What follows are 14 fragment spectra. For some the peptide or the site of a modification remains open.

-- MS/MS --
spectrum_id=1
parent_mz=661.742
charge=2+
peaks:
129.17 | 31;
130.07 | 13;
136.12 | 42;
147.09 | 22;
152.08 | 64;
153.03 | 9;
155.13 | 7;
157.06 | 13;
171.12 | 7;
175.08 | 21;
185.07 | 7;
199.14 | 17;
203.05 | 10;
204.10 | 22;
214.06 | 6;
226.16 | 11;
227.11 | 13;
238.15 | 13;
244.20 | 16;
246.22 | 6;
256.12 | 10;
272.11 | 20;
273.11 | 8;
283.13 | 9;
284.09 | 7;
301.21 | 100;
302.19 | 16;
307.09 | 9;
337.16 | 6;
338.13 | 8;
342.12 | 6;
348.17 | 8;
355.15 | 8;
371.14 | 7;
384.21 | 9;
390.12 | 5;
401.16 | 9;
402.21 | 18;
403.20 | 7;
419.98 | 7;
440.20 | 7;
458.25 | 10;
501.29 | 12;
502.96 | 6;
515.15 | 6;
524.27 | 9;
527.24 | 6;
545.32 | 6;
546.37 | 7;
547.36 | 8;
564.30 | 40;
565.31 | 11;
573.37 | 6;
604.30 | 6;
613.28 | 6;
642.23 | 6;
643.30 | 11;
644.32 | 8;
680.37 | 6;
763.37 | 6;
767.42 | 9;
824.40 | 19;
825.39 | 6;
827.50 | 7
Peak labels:
y1 +K 147.09
y2 +G 204.10
y3 +P 301.21
y4 +T 402.21
y5 +Y 565.31
y6 +D 680.37
y7 +S 767.42
y8 +G 824.40
b2 +SD 203.05
b6 643.30
y1-H2O 129.17
y3-H2O 283.13
y5-H2O 547.36
b2-H2O 185.07
b3-H3PO4 272.11
b4-H3PO4 401.16
b5-H3PO4 458.25
b6-H3PO4 545.32
a2 175.08
a3 342.12
y4-H2O or y7²⁺ 384.21
immonium Y 136.12
y8 isotope 825.39
Proposed peptide: SDS[+79.9663]EGSDYTPGK [85%]; S[+79.9663]DSEGSDYTPGK [10%]
The peaks do not settle the modification site.

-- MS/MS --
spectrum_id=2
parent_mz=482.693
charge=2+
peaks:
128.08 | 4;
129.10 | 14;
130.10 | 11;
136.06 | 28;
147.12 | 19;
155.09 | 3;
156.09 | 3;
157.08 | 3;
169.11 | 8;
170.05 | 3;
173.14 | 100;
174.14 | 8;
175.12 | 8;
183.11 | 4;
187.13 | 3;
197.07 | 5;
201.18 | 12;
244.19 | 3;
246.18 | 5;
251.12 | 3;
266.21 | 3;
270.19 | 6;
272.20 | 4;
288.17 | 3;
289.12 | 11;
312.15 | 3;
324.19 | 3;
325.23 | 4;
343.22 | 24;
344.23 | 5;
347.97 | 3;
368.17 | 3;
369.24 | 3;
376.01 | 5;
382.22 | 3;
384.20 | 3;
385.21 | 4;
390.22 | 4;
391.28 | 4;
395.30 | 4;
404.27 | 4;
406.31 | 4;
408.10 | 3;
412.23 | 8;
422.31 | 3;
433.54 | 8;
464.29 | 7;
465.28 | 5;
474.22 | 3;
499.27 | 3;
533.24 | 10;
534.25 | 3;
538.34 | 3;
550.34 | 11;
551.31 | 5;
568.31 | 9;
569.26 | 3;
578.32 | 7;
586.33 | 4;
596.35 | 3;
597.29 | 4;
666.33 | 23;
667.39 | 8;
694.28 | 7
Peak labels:
y1 +K 147.12
y2 +V 246.18
y3 +P 343.22
y5 +SS[+79.9663] 597.29
b2 +SL 201.18
b3 +S[+79.9663] 368.17
y1-H2O 129.10
y4-H3PO4 412.23
y5-H3PO4 499.27
y6-H3PO4 666.33
b2-H2O 183.11
b3-H3PO4 270.19
a2 173.14
y6-H3PO4 isotope 667.39
Proposed peptide: SLS[+79.9663]SS[+79.9663]PVK [75%]; S[+79.9663]LSSS[+79.9663]PVK [10%]; SLS[+79.9663]S[+79.9663]SPVK [10%]
The peaks do not settle the modification site.

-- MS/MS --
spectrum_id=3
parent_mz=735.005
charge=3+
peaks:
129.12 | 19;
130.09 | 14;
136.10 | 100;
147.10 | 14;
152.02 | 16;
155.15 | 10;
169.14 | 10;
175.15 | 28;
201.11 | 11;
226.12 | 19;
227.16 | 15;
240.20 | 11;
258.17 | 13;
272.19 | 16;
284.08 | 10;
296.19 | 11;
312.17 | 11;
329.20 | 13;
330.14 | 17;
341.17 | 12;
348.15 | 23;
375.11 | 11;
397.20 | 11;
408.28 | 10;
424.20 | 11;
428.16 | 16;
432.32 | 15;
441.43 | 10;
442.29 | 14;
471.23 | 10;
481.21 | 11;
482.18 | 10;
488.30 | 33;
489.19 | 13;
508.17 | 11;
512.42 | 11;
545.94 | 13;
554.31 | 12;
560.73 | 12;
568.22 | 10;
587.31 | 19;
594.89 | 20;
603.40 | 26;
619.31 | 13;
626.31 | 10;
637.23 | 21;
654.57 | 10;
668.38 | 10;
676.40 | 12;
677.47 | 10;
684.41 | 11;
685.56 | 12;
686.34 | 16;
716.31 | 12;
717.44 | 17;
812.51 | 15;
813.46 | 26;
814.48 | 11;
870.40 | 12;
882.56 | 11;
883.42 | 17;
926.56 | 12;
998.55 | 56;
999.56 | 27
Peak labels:
y4 488.30
y5 +V 587.31
y6 +E 716.31
y7 +P 813.46
b4 432.32
b6 +PP 626.31
b8 +SV 812.51
b9 +A 883.42
b10 +D 998.55
y2-H2O 272.19
y4-NH3 471.23
y8-H3PO4 882.56
b3-H2O 258.17
a2 147.10
y1 or b2 175.15
y10²⁺ or b12-H2O²⁺ 603.40
y4 isotope 489.19
y7 isotope 814.48
b10 isotope 999.56
Proposed peptide: SSTRPPSVADPQS[+79.9663]PEVPTDR [99%]

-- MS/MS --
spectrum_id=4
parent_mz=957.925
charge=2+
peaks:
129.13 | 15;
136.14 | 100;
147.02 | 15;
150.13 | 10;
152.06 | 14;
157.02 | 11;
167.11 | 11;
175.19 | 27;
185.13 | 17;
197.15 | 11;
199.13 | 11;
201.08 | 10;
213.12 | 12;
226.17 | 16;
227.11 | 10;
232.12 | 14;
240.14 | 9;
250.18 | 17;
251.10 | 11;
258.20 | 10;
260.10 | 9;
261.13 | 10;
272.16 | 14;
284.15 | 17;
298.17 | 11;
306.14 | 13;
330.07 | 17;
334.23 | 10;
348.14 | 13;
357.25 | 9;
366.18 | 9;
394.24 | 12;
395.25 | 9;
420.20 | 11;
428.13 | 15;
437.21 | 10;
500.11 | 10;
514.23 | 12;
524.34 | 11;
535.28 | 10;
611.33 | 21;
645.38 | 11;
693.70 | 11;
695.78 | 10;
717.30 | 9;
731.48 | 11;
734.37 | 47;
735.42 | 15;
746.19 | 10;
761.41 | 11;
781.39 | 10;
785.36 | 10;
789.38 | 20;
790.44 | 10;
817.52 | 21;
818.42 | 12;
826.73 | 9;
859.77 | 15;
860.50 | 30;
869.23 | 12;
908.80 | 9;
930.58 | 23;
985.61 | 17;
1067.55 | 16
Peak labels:
y1 +R 175.19
y2 +G 232.12
y4 +YE 524.34
y6 +PI 734.37
b3 +SAV 258.20
y1-H2O 157.02
y7-H3PO4 817.52
y8-H3PO4 930.58
y9-H3PO4 1067.55
b3-H2O 240.14
b8-H3PO4 789.38
immonium Y 136.14
y6 isotope 735.42
b8-H3PO4 isotope 790.44
y7-H3PO4 isotope 818.42
Proposed peptide: SAVS[+79.9663]PDLHIT[+79.9663]PIYEGR [85%]; S[+79.9663]AVSPDLHIT[+79.9663]PIYEGR [10%]
The peaks do not settle the modification site.

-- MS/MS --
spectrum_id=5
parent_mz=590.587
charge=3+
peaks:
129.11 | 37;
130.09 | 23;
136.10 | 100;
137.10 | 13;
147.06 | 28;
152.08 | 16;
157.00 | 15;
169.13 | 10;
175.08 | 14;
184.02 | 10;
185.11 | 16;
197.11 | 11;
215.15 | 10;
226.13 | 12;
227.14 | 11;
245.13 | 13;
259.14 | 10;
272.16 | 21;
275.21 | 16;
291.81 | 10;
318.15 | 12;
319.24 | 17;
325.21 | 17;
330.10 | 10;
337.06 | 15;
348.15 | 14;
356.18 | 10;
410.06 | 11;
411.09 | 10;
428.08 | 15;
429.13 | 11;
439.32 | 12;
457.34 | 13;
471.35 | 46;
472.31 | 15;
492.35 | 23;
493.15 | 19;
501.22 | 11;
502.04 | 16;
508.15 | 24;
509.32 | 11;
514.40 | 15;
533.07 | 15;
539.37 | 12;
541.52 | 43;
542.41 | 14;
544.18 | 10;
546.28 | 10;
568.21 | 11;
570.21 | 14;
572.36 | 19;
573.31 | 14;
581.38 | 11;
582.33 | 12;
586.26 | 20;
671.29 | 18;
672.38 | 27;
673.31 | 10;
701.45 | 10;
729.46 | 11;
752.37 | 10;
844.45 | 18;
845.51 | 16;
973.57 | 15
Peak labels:
y1 +K 147.06
y2 +K 275.21
y4 +PV 471.35
y6 +EE 729.46
y7 +D 844.45
y8 +E 973.57
y12²⁺ 701.45
y1-H2O 129.11
y5-H2O 582.33
b3-H3PO4 184.02
b4-H3PO4²⁺ 136.10
b7-H3PO4 586.26
Proposed peptide: GGS[+79.9663]SGEELEDEEPVKK [60%]; GGSS[+79.9663]GEELEDEEPVKK [40%]
The peaks do not settle the modification site.

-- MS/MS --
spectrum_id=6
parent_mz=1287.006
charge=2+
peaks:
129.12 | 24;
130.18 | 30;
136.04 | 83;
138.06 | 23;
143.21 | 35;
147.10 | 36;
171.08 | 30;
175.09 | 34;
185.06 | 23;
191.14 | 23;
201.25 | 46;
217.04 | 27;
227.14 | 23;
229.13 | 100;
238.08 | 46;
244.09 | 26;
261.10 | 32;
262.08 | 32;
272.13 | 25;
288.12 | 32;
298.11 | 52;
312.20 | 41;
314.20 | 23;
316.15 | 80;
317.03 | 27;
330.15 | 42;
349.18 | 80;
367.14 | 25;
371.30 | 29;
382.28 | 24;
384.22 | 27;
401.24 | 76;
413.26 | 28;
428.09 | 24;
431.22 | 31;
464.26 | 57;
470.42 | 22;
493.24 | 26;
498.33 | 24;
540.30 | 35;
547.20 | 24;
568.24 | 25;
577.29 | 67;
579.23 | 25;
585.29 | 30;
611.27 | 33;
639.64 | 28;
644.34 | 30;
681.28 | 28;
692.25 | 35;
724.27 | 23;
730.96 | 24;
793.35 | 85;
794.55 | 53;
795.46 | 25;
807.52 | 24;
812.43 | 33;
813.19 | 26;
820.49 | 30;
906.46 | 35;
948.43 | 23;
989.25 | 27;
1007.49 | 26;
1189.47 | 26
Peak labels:
y1 +K 147.10
y3 +SD 349.18
y4 +D 464.26
y5 +I 577.29
y6 +D 692.25
y7 +T 793.35
y8 +L 906.46
y9 +T 1007.49
b2 +LD 229.13
b3 +S 316.15
y1-H2O 129.12
y2-H2O 244.09
b3-H2O 298.11
a2 201.25
a3 288.12
immonium Y 136.04
Proposed peptide: LDSMSS[+79.9663]VEEDDYDTLTDIDSDK [45%]; LDSMS[+79.9663]SVEEDDYDTLTDIDSDK [30%]; LDS[+79.9663]MSSVEEDDYDTLTDIDSDK [10%]; LDSMSSVEEDDYDT[+79.9663]LTDIDSDK [5%]
The peaks do not settle the modification site.

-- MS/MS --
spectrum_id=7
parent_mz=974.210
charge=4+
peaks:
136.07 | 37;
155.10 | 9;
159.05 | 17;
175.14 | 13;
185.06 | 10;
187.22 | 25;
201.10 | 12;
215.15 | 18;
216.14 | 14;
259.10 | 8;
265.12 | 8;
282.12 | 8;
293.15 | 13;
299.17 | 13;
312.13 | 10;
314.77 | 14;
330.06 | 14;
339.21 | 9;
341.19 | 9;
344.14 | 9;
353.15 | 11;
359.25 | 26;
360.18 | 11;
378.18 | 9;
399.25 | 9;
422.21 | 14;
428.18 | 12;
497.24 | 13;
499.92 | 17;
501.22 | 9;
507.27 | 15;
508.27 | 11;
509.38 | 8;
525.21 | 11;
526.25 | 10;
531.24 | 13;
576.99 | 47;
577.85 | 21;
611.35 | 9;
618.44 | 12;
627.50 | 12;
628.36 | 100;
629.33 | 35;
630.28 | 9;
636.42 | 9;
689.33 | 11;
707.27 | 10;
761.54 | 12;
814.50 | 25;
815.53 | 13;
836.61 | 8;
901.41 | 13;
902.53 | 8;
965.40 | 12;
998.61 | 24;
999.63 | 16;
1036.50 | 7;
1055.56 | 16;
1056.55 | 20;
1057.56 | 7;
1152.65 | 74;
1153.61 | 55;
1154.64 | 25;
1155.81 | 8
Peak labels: nothing assigned
Proposed peptide: no confident match

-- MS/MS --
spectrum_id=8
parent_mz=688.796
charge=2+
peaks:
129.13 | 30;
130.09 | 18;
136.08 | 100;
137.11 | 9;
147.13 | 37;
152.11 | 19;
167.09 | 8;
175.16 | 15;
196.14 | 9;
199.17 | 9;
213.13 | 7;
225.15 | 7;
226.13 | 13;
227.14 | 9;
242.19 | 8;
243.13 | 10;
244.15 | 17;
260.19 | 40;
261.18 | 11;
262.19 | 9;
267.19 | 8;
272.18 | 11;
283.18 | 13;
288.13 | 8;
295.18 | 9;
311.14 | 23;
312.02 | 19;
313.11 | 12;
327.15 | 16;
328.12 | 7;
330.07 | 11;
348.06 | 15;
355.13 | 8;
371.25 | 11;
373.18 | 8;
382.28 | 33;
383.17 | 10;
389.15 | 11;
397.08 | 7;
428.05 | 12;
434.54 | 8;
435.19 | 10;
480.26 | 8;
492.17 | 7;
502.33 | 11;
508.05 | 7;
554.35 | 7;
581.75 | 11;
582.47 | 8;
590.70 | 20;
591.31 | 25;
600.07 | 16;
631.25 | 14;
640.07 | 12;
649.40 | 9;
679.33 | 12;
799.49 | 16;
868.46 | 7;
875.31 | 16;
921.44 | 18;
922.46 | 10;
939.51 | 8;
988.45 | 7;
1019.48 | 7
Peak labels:
y1 +K 147.13
y2 +L 260.19
y4 +LE 502.33
y5 +E 631.25
y7 +PA 799.49
b2 +RS 244.15
b7 875.31
b8 +L 988.45
y2-H2O 242.19
y3-H2O 371.25
y8-H3PO4 868.46
b2-H2O 226.13
b4-H3PO4 480.26
b9-H3PO4 1019.48
a1 or y1-H2O 129.13
y3 or b7-H3PO4²⁺ 389.15
precursor-H3PO4²⁺ 640.07
Proposed peptide: RSS[+79.9663]S[+79.9663]PAELELK [85%]; RS[+79.9663]SS[+79.9663]PAELELK [15%]
The peaks do not settle the modification site.

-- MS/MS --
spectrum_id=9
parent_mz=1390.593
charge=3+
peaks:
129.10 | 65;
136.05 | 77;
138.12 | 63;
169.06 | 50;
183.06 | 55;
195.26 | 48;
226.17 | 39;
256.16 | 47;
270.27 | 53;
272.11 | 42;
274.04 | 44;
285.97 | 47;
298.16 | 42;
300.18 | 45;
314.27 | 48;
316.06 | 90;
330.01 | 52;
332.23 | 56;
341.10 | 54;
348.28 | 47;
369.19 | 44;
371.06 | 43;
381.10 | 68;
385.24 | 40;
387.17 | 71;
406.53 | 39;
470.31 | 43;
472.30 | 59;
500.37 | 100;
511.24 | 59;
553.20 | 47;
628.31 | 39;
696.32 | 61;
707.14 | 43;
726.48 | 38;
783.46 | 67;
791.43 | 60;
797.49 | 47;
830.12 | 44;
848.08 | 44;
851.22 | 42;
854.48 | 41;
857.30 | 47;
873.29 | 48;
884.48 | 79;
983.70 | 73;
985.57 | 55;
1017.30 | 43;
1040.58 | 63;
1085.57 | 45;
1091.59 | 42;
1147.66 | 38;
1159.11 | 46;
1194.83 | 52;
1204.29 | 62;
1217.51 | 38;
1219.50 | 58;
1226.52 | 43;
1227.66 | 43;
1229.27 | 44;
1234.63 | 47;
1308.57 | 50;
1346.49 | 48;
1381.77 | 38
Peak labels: nothing assigned
Proposed peptide: no confident match

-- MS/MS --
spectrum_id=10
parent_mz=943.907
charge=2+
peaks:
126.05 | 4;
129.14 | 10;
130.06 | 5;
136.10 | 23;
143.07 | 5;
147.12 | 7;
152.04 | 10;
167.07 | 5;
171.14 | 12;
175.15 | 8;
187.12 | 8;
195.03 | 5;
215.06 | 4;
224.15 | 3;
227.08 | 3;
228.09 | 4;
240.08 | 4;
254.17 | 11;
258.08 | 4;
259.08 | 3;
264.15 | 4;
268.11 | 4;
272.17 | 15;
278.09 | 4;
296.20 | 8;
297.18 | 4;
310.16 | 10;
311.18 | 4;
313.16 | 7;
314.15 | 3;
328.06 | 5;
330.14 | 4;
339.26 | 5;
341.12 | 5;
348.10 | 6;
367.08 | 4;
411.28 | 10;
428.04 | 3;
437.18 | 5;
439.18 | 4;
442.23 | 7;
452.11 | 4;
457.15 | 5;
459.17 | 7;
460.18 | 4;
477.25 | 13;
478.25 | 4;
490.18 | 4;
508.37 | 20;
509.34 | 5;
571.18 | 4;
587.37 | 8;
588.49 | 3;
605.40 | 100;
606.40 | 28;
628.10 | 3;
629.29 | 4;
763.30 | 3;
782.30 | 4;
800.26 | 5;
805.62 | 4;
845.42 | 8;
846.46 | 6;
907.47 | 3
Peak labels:
y1 +K 147.12
y2 +Y 310.16
y3 +T 411.28
y4 +P 508.37
y5 +P 605.40
b2 +VA 171.14
b3 +T 272.17
y1-H2O 129.14
y5-H2O 587.37
y15-H3PO4²⁺ 845.42
b3-H2O 254.17
b8-NH3 907.47
a2 143.07
immonium Y 136.10
y4 isotope 509.34
y5-H2O isotope 588.49
y5 isotope 606.40
Proposed peptide: VATLNS[+79.9663]EEENDPPTYK [95%]

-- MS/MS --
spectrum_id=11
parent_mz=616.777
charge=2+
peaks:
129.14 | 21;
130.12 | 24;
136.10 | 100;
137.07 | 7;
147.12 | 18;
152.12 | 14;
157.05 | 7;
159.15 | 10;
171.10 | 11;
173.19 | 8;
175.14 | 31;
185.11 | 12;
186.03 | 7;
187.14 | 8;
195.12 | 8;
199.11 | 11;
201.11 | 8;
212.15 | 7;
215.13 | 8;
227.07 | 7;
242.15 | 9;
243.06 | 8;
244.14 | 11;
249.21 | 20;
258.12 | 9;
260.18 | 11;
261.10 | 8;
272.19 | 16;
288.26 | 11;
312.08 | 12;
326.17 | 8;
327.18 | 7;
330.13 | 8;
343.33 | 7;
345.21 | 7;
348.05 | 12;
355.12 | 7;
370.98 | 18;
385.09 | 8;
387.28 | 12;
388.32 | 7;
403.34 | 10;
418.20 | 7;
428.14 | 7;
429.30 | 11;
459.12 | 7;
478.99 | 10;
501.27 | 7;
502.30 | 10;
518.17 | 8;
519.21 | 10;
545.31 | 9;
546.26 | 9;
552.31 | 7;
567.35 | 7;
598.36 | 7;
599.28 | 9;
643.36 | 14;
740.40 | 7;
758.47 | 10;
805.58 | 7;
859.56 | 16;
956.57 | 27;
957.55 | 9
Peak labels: nothing assigned
Proposed peptide: no peptide assigned

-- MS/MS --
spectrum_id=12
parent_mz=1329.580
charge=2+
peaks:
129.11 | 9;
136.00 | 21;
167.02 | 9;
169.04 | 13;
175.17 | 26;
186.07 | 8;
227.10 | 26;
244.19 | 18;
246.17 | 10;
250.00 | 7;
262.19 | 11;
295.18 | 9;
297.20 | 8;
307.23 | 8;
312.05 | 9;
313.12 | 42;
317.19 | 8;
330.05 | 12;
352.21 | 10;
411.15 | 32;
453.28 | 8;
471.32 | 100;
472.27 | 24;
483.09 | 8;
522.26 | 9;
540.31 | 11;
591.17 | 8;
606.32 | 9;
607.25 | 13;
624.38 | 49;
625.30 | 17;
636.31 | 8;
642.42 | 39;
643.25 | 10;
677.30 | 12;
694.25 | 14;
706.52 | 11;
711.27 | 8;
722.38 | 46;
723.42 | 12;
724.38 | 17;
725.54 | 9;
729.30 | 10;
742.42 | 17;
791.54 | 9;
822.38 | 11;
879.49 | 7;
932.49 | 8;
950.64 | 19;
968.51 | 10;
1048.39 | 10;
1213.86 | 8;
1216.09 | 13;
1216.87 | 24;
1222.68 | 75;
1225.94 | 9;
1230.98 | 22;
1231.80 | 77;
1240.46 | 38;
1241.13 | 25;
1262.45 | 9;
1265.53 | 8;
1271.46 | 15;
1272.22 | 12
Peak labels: nothing assigned
Proposed peptide: unassigned

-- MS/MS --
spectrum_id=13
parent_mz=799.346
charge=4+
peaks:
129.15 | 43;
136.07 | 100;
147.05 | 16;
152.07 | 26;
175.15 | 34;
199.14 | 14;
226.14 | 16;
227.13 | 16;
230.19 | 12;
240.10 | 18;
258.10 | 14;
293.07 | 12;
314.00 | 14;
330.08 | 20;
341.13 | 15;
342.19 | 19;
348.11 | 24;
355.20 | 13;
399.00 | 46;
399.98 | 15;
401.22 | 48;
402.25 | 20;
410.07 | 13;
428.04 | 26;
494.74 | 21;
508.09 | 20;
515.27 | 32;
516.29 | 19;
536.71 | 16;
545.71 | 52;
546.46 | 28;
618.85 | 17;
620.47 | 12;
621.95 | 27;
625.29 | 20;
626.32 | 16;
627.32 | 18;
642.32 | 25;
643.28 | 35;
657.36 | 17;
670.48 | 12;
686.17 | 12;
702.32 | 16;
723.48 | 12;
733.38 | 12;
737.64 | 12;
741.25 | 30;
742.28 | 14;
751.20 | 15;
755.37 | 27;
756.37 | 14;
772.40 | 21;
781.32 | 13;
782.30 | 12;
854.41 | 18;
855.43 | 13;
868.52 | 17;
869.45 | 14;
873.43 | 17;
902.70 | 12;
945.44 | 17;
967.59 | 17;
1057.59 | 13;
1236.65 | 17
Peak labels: nothing assigned
Proposed peptide: unknown

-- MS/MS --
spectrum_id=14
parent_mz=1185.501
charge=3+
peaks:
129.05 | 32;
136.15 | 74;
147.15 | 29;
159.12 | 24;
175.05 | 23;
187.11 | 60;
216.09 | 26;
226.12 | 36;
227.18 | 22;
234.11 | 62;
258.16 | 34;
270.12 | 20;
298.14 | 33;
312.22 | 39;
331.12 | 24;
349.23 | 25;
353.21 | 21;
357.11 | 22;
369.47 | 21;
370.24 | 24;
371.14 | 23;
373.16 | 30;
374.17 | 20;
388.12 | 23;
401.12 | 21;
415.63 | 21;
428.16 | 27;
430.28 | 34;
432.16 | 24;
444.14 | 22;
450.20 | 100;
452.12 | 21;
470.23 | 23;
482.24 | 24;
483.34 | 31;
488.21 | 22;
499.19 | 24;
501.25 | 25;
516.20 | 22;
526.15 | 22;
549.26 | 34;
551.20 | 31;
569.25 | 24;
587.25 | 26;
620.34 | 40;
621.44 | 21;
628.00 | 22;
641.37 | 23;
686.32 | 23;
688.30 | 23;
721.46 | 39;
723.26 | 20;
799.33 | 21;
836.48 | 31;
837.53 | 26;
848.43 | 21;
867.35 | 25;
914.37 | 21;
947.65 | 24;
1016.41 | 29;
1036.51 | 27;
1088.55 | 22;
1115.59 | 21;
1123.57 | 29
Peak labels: nothing assigned
Proposed peptide: no confident match

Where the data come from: This sample is of Mus musculus origin. Instrument for these spectra: Orbitrap Fusion Lumos. Fragment tolerance: 0.5 m/z.